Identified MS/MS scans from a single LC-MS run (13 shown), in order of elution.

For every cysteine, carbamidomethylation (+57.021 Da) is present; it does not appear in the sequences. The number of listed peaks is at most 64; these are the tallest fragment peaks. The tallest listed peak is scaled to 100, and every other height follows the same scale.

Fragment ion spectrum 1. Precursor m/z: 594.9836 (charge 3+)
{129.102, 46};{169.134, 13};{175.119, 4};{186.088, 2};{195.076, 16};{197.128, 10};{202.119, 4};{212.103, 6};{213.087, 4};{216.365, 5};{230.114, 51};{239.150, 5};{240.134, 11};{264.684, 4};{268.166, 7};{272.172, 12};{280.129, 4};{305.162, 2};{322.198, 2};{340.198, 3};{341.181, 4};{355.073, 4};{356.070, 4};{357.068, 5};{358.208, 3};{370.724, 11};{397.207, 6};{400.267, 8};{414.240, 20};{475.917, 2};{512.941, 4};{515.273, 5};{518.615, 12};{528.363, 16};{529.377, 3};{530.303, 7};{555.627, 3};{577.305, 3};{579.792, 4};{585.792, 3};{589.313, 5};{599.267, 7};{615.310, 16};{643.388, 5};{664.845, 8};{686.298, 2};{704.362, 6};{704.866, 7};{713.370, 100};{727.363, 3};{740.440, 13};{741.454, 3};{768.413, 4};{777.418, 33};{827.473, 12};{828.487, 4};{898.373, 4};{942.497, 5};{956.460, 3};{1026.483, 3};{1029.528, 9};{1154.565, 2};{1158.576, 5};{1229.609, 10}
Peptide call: TQKPVAESDSPDKKPR, 99%
Annotation:
169.134 → PV-CO internal
175.119 → y1+
197.128 → PV internal
202.119 → a2+
212.103 → b2-H2O+
213.087 → b2-NH3+
230.114 → b2+
264.684 → y4++
268.166 → PVA internal
272.172 → y2+
322.198 → y5++
340.198 → b3-H2O+
341.181 → b3-NH3+
358.208 → b3+
370.724 → y6++
397.207 → PVAE internal
400.267 → y3+
414.240 → y7++
475.917 → y13+++
515.273 → y9++
518.615 → y14+++
528.363 → y4+
579.792 → y10++
589.313 → prec-NH3+++
599.267 → PVAESD internal
615.310 → y11++
643.388 → y5+
664.845 → y12++
704.362 → y13-H2O++
704.866 → y13-H2O++ M+1
713.370 → y13++
740.440 → y6+
768.413 → y14-H2O++
777.418 → y14++
827.473 → y7+
942.497 → y8+
956.460 → b9+
1026.483 → b10-NH3+
1029.528 → y9+
1158.576 → y10+
1229.609 → y11+

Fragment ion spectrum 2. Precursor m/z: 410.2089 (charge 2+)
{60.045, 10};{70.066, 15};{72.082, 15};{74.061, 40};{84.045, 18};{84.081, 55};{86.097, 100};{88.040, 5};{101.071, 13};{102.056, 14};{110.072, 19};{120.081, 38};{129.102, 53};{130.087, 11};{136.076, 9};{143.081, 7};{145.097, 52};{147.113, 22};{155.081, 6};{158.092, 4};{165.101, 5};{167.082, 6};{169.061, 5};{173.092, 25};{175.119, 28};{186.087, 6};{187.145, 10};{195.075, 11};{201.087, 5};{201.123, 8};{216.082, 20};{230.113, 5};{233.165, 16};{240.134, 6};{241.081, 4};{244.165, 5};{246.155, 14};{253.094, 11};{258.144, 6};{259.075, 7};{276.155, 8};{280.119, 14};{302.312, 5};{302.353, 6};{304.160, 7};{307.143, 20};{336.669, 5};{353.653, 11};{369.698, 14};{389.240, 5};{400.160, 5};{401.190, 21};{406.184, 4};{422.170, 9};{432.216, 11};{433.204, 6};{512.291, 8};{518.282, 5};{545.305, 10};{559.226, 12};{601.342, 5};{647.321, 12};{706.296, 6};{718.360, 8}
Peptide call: TAEELEK, 99%
Annotation:
74.061 → a1+
84.045 → imm E-H2O
84.081 → imm K-NH3
86.097 → imm L/I
102.056 → imm E
129.102 → y1-H2O+
130.087 → y1-NH3+
145.097 → a2+
147.113 → y1+
155.081 → b2-H2O+
173.092 → b2+
258.144 → y2-H2O+
276.155 → y2+
389.240 → y3+
518.282 → y4+
647.321 → y5+
718.360 → y6+

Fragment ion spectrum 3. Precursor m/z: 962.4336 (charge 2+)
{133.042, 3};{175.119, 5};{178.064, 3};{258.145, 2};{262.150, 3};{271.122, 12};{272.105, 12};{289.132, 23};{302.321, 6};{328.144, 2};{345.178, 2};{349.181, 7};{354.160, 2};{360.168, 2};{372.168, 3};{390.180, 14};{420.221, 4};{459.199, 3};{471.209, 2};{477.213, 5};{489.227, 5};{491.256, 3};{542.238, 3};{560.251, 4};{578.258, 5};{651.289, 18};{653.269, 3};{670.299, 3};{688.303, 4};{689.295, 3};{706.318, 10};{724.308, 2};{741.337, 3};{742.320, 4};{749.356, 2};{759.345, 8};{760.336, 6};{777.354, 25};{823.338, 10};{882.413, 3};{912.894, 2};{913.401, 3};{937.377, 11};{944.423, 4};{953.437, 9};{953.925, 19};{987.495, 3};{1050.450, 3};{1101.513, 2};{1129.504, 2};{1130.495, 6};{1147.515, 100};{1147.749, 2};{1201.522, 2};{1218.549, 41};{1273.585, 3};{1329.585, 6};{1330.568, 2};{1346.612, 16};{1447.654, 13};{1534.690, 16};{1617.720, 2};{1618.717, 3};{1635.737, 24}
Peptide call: CKTSTQAPLNGDCAASSR, 99%
Annotation:
133.042 → a1+
175.119 → y1+
262.150 → y2+
271.122 → b2-H2O+
272.105 → b2-NH3+
289.132 → b2+
349.181 → y3+
372.168 → b3-H2O+
390.180 → b3+
420.221 → y4+
459.199 → b4-H2O+
477.213 → b4+
491.256 → y5+
560.251 → b5-H2O+
578.258 → b5+
651.289 → y6+
688.303 → b6-H2O+
689.295 → b6-NH3+
706.318 → b6+
749.356 → a7+
759.345 → b7-H2O+
760.336 → b7-NH3+
777.354 → b7+
823.338 → y8+
882.413 → y17++
937.377 → y9+
953.437 → prec-H2O++
953.925 → prec-NH3++
987.495 → b9+
1050.450 → y10+
1129.504 → y11-H2O+
1130.495 → y11-NH3+
1147.515 → y11+
1201.522 → y12-NH3+
1218.549 → y12+
1273.585 → b12+
1329.585 → y13-NH3+
1346.612 → y13+
1447.654 → y14+
1534.690 → y15+
1617.720 → y16-H2O+
1618.717 → y16-NH3+
1635.737 → y16+

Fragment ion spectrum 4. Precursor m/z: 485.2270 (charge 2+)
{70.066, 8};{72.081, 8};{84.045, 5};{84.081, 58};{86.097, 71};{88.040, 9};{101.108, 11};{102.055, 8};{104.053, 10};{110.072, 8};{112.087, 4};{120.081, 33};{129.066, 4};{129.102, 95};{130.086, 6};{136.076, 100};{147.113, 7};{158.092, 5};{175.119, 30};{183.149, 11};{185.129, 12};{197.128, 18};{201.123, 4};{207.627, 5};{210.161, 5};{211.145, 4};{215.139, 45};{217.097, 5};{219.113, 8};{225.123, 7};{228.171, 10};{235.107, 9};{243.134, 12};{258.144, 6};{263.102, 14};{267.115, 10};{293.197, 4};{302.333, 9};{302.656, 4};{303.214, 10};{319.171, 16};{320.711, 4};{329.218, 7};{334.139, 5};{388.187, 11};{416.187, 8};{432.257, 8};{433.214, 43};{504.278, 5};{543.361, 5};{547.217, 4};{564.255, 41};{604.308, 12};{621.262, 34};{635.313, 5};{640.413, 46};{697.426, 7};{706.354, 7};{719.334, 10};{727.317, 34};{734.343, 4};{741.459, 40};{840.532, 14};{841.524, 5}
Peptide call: ELYMNGSR, 99%
Annotation:
84.045 → imm E-H2O
86.097 → imm L/I
102.055 → a1+
104.053 → imm M
112.087 → imm R-NH3
136.076 → imm Y
158.092 → y1-NH3+
175.119 → y1+
215.139 → a2+
225.123 → b2-H2O+
243.134 → b2+
319.171 → y3+
388.187 → b3-H2O+
416.187 → y4-NH3+
433.214 → y4+
564.255 → y5+
727.317 → y6+

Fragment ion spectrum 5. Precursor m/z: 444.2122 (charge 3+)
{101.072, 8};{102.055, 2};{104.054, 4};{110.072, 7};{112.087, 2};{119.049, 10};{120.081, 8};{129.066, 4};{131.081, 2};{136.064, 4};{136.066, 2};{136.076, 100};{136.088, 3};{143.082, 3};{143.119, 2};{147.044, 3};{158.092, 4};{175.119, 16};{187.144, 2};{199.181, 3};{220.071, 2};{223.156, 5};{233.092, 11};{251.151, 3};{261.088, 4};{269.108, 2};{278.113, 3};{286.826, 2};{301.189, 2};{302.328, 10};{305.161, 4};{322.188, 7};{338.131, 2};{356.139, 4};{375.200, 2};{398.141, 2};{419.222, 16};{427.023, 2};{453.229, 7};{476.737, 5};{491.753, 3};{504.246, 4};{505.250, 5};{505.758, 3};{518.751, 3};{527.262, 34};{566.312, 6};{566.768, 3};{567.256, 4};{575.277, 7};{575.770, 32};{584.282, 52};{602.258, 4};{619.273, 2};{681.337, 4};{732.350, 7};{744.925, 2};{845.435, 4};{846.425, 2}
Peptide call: YNTDRDIMFR, 99%
Annotation:
104.054 → imm M
112.087 → imm R-NH3
120.081 → imm F
136.076 → imm Y
158.092 → y1-NH3+
175.119 → y1+
261.088 → b2-NH3+
278.113 → b2+
305.161 → y2-NH3+
322.188 → y2+
419.222 → y6++
453.229 → y3+
476.737 → y7++
518.751 → y8-NH3++
527.262 → y8++
566.312 → y4+
575.277 → y9-H2O++
575.770 → y9-NH3++
584.282 → y9++
681.337 → y5+

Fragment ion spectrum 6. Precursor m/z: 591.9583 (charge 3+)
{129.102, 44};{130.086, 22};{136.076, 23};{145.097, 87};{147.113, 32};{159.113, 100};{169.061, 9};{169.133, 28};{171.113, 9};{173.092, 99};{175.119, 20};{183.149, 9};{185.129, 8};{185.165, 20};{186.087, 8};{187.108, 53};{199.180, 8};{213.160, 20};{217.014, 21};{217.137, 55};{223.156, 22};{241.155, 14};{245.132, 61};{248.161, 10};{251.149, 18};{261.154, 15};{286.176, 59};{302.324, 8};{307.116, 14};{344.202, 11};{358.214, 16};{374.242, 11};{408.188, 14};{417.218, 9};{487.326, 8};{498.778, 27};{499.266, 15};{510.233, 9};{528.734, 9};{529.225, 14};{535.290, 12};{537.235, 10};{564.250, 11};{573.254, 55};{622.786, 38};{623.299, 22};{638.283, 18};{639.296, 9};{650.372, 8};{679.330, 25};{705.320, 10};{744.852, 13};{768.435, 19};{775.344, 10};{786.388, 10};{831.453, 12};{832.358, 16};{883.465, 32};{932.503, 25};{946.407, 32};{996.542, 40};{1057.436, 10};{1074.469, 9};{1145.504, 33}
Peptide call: TALMLVAQNGHTECTK, 99%
Annotation:
129.102 → y1-H2O+
130.086 → y1-NH3+
145.097 → a2+
147.113 → y1+
171.113 → VA internal
173.092 → b2+
185.129 → AL internal
185.165 → LV-CO internal
213.160 → LV internal
217.137 → LM-CO internal
245.132 → LM internal
248.161 → y2+
286.176 → b3+
344.202 → MLV internal
358.214 → LML internal
408.188 → y3+
417.218 → b4+
528.734 → y9-H2O++
529.225 → y9-NH3++
537.235 → y4+
564.250 → y10-H2O++
573.254 → y10++
622.786 → y11++
638.283 → y5+
679.330 → y12++
744.852 → y13++
775.344 → y6+
832.358 → y7+
946.407 → y8+
1057.436 → y9-NH3+
1074.469 → y9+
1145.504 → y10+

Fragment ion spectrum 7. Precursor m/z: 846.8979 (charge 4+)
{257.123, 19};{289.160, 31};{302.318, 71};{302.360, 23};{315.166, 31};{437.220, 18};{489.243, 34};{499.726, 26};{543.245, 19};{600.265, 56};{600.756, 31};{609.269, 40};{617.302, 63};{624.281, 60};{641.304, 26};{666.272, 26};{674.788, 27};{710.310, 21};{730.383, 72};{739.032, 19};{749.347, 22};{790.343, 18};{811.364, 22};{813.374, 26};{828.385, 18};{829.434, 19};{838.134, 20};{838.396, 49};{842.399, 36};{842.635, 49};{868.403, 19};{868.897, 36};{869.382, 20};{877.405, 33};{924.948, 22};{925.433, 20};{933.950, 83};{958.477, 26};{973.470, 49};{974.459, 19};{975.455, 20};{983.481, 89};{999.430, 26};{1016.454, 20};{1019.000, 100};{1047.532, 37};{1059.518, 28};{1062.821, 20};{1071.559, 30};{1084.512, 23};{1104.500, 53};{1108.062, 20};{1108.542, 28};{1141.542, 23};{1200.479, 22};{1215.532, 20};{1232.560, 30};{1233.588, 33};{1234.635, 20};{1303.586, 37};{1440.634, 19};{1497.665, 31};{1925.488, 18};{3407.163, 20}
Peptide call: QAGNRNPYDSNMAVLQQGHAQMQDIQAENR, 99%
Annotation:
257.123 → b3+
289.160 → y2+
489.243 → y4+
499.726 → b9-H2O++
543.245 → b10-H2O++
600.265 → y5-NH3+
600.756 → b11-NH3++
609.269 → b11++
617.302 → y5+
624.281 → b6-NH3+
641.304 → b6+
666.272 → b12-NH3++
674.788 → b12++
710.310 → b13++
730.383 → y6+
749.347 → y13++
813.374 → y14++
828.385 → y7-NH3+
842.399 → prec-H2O++++
842.635 → prec-NH3++++
868.403 → y15-H2O++
868.897 → y15-NH3++
877.405 → y15++
924.948 → y16-H2O++
925.433 → y16-NH3++
933.950 → y16++
973.470 → y8+
974.459 → y17-H2O++
983.481 → y17++
999.430 → b9-NH3+
1016.454 → b9+
1019.000 → y18++
1084.512 → y19++
1104.500 → y9+
1141.542 → y20++
1215.532 → y10-NH3+
1232.560 → y10+
1303.586 → y11+
1497.665 → y13+

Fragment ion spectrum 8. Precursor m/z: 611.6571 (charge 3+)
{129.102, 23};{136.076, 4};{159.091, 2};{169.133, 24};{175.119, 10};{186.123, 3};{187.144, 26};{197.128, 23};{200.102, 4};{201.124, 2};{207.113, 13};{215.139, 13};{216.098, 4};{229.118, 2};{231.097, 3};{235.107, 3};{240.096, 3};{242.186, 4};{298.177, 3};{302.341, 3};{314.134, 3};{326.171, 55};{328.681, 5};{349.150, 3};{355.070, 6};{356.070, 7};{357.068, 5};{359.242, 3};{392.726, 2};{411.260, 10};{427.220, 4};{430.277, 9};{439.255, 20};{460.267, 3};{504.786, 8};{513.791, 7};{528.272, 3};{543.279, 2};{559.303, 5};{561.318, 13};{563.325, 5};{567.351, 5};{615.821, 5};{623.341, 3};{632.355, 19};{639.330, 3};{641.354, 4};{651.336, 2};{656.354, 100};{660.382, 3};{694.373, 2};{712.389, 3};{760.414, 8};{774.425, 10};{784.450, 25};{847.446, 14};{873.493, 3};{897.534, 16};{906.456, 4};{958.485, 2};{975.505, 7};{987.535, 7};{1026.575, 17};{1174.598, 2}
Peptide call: TLTETLAQQSQAMAALR, 99%
Annotation:
175.119 → y1+
187.144 → a2+
197.128 → b2-H2O+
215.139 → b2+
298.177 → b3-H2O+
359.242 → y3+
427.220 → b4-H2O+
430.277 → y4+
528.272 → b5-H2O+
543.279 → y10-H2O++
561.318 → y5+
632.355 → y6+
641.354 → b6-H2O+
712.389 → b7-H2O+
760.414 → y7+
847.446 → y8+
958.485 → y9-NH3+
975.505 → y9+
1174.598 → y11+

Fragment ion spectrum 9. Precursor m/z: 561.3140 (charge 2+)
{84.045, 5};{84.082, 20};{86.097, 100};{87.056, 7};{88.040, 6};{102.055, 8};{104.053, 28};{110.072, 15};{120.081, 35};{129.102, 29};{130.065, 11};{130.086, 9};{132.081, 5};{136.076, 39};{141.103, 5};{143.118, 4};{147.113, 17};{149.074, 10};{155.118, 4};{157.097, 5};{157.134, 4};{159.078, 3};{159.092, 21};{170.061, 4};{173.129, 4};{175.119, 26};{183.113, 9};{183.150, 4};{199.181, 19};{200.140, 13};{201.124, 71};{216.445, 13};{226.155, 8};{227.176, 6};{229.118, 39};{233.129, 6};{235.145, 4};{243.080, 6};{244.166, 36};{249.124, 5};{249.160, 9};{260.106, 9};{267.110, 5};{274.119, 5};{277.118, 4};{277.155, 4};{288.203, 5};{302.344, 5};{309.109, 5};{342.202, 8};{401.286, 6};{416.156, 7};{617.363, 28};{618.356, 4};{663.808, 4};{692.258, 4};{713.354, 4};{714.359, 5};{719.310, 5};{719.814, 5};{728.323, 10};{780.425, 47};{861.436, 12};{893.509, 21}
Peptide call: DLLYSEILR, 99%
Annotation:
84.045 → imm E-H2O
86.097 → imm L/I
88.040 → a1+
102.055 → imm E
136.076 → imm Y
175.119 → y1+
199.181 → LL-CO internal
201.124 → a2+
227.176 → LL internal
229.118 → b2+
249.160 → LY-CO internal
277.155 → LY internal
288.203 → y2+
342.202 → b3+
401.286 → y3+
617.363 → y5+
780.425 → y6+
893.509 → y7+

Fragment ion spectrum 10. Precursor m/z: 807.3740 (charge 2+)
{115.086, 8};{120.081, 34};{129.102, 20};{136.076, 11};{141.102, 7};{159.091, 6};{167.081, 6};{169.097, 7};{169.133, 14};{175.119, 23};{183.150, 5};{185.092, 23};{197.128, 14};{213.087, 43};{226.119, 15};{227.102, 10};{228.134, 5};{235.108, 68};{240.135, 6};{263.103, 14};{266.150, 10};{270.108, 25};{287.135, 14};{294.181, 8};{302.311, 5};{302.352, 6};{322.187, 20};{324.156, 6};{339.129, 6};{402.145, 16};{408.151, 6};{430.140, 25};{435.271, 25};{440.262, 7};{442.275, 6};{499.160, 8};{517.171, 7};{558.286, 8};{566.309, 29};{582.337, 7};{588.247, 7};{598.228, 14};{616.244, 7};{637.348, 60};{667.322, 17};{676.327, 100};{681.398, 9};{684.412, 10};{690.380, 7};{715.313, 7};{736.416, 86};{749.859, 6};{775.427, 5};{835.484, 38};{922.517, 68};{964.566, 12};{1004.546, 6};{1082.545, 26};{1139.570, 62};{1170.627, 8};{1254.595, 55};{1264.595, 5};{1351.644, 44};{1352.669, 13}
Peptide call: DFPDGCSVVAMLFR, 99%
Annotation:
120.081 → imm F
175.119 → y1+
185.092 → PD-CO internal
213.087 → PD internal
235.108 → a2+
263.103 → b2+
270.108 → PDG internal
322.187 → y2+
430.140 → PDGC internal
435.271 → y3+
517.171 → PDGCS internal
566.309 → y4+
637.348 → y5+
667.322 → y12-H2O++
676.327 → y12++
736.416 → y6+
749.859 → y13++
835.484 → y7+
922.517 → y8+
1082.545 → y9+
1139.570 → y10+
1254.595 → y11+
1351.644 → y12+

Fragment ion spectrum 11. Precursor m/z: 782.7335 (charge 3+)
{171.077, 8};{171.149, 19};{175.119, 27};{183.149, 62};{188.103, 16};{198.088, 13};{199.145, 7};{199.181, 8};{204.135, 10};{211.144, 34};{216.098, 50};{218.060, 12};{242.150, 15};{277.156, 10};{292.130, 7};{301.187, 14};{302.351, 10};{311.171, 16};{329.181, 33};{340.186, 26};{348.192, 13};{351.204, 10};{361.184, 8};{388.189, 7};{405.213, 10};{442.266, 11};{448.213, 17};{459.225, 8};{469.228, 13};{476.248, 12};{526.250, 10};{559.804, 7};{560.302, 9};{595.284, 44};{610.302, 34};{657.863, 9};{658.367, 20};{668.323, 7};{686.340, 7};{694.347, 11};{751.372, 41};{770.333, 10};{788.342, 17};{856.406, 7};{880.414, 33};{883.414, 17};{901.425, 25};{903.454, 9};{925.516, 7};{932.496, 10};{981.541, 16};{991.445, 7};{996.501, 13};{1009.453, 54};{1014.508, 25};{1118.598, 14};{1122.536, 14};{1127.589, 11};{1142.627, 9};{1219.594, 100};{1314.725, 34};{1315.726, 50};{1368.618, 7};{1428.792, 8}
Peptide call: SGALSEAGDLLIPIEEGVFSADR, 99%
Annotation:
175.119 → y1+
183.149 → IP-CO internal
188.103 → a3+
198.088 → b3-H2O+
211.144 → IP internal
216.098 → b3+
242.150 → GAL internal
301.187 → a4+
311.171 → b4-H2O+
329.181 → b4+
340.186 → PIE internal
361.184 → y3+
405.213 → VFSA internal
448.213 → y4+
469.228 → PIEE internal
526.250 → PIEEG internal
595.284 → y5+
610.302 → y11++
694.347 → y6+
751.372 → y7+
770.333 → b9-H2O+
788.342 → b9+
880.414 → y8+
883.414 → b10-H2O+
901.425 → b10+
991.445 → y9-H2O+
996.501 → b11-H2O+
1009.453 → y9+
1014.508 → b11+
1122.536 → y10+
1127.589 → b12+
1219.594 → y11+
Likely co-fragmented peptide: NTLLQYIAIPVHGPYLSLFGK/3 at m/z 782.11, with y2+ 204.135, y3+ 351.204, b4+ 442.266, y9+ 981.541, y10+ 1118.598, y12+ 1314.725

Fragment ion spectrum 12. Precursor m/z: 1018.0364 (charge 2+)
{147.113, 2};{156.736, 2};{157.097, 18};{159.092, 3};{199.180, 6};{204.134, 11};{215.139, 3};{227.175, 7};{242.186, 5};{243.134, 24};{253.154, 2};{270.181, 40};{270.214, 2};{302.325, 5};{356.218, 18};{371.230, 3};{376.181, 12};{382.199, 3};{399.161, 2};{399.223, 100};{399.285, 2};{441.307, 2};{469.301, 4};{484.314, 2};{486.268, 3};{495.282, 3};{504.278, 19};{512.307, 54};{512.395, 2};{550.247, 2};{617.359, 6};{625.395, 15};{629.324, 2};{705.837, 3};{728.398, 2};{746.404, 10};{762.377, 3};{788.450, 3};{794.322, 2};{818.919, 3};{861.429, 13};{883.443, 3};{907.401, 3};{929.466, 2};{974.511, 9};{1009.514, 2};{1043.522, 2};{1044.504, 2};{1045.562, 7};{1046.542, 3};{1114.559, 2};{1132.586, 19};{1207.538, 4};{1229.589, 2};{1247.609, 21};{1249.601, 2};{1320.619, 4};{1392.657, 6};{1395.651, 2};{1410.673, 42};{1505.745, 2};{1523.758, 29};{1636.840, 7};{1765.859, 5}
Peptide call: TLSPILYREDDETLTLR, 90%
Annotation:
199.180 → IL-CO internal
215.139 → b2+
227.175 → IL internal
371.230 → y3-H2O+
399.223 → b4+
484.314 → y4-H2O+
512.307 → b5+
625.395 → b6+
705.837 → y11++
762.377 → y12++
788.450 → b7+
818.919 → y13++
1009.514 → prec-NH3++
1229.589 → y10-H2O+
1247.609 → y10+
1392.657 → y11-H2O+
1410.673 → y11+
1505.745 → y12-H2O+
1523.758 → y12+
1636.840 → y13+

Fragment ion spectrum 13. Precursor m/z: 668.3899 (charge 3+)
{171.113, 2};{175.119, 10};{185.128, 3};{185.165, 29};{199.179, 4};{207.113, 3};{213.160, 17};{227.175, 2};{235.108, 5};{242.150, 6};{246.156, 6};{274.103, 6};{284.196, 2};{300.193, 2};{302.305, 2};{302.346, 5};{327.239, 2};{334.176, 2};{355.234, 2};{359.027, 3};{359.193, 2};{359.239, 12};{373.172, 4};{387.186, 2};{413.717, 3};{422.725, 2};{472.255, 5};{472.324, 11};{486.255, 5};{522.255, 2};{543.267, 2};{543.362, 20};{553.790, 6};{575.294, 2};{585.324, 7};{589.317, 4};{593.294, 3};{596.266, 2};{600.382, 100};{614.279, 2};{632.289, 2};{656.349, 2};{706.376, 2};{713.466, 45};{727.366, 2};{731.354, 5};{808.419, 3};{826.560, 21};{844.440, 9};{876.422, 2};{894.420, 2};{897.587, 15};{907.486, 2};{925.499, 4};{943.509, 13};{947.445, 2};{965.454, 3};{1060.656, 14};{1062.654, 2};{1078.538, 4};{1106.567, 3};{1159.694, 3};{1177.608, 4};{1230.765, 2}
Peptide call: LVSDAVSTAVYALIGALIAR, 99%
Annotation:
171.113 → AV internal
175.119 → y1+
185.128 → AL internal
185.165 → a2+
199.179 → LI-CO internal
207.113 → YA-CO internal
213.160 → b2+
227.175 → LI internal
235.108 → YA internal
242.150 → IGA internal
246.156 → y2+
274.103 → SDA internal
284.196 → LIG internal
300.193 → b3+
334.176 → AVY internal
355.234 → ALIG internal
359.193 → AVST internal
359.239 → y3+
373.172 → VSDA internal
472.324 → y4+
486.255 → b5+
543.362 → y5+
585.324 → b6+
600.382 → y6+
713.466 → y7+
844.440 → b9+
897.587 → y9+
925.499 → b10-H2O+
943.509 → b10+
1060.656 → y10+
1106.567 → b11+
1177.608 → b12+
1230.765 → y12+

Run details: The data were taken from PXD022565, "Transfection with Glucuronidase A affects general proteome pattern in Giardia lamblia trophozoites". This sample is of Giardia duodenalis assemblage B origin. Experimental condition: strain: WBC6; material: trophozoites; genotype: wild type (untransfected); medium: modified TYI-S-33. Proteins were subjected to digestion with trypsin. MS2 spectra: HCD, acquired on Q Exactive HF.